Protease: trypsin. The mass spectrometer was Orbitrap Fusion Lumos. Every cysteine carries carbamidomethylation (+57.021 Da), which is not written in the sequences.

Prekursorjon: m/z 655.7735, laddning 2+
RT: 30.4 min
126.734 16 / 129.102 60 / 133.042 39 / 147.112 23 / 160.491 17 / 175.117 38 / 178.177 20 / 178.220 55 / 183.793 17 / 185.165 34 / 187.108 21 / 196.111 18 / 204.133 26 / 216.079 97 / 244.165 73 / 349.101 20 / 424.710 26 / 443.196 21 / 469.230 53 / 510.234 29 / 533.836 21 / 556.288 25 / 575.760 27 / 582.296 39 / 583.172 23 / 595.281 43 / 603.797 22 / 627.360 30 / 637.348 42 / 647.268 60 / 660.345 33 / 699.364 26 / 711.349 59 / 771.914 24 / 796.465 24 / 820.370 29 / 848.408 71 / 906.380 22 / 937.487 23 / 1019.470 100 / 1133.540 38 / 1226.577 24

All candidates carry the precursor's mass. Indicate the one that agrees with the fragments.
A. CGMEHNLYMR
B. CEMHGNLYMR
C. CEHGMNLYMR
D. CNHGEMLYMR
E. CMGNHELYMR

The answer is CMGNHELYMR, option E. Looking at matched b and y ions, we get 5 for A, 4 for B, 4 for C, 4 for D and 10 for E.

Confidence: firm
Matched peaks:
175.117  y1
469.230  y3
582.296  y4
711.349  y5
848.408  y6
424.710  y6++
1019.470  y8
510.234  y8++
575.760  y9++
349.101  b3
583.172  b5-NH3
133.042  a1
647.268  precursor-NH3++